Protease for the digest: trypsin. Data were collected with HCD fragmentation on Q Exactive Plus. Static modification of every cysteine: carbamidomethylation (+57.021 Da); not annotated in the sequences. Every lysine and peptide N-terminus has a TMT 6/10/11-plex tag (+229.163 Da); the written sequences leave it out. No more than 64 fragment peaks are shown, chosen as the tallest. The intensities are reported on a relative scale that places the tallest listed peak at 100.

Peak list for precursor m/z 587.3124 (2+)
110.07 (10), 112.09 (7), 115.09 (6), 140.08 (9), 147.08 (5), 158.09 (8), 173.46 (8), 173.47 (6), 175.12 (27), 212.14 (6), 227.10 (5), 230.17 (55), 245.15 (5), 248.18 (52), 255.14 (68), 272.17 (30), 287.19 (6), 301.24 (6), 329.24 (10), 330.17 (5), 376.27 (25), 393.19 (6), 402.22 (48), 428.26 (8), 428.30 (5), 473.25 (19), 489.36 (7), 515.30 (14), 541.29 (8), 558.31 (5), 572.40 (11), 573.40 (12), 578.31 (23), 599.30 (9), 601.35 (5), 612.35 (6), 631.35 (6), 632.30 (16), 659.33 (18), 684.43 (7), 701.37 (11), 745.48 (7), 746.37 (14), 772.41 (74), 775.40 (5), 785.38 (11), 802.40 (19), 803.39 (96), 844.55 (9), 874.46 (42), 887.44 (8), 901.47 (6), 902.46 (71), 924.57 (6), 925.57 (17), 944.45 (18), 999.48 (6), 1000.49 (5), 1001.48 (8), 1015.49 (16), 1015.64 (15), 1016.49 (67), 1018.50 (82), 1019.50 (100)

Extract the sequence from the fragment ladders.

Precursor m/z = 587.3124, charge = 2+, neutral mass = 1172.610 Da.

Beginning at water plus a proton (19.018), read the y ions from the C-terminus:
y1 175.12: +156.10 = R
y2 272.17: +97.05 = P
y? 428.26: +156.09 = a gap (could be R, or G + V, in either order)
y? 515.30: +87.04 = S
y? 701.37: +186.07 = W
y? 772.41: +71.04 = A
y? 887.44: +115.03 = D
From the last y ion up to MH+: 286.18 = G with the terminal +229.16

b series | from N-terminus | start H+ (1.007):
b1 287.19: +286.18 = G with the terminal +229.16
b2 402.22: +115.03 = D
b3 473.25: +71.03 = A
b4 659.33: +186.08 = W
b5 746.37: +87.04 = S
b6 803.39: +57.02 = G
b7 902.46: +99.07 = V
Taking water and the last b ion from MH+ leaves 253.15 = a gap (could be P + R, in either order)

The peptide assignment is GDAWSGVPR, for which the calculated mass is 1172.614 Da.

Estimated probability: 99%
Fragment matches: imm(R-NH3) (112.09), y1-NH3+ (158.09), y1+ (175.12), cleaved tag (230.17), y2-NH3+ (255.14), y2+ (272.17), b1+ (287.19), b2+ (402.22), y4+ (428.26), b3+ (473.25), y5+ (515.30), parent-H2O++ (578.31), b4+ (659.33), y6+ (701.37), b5+ (746.37), y7+ (772.41), a6+ (775.40), b6-H2O+ (785.38), b6+ (803.39), a7+ (874.46), y8+ (887.44), b7+ (902.46)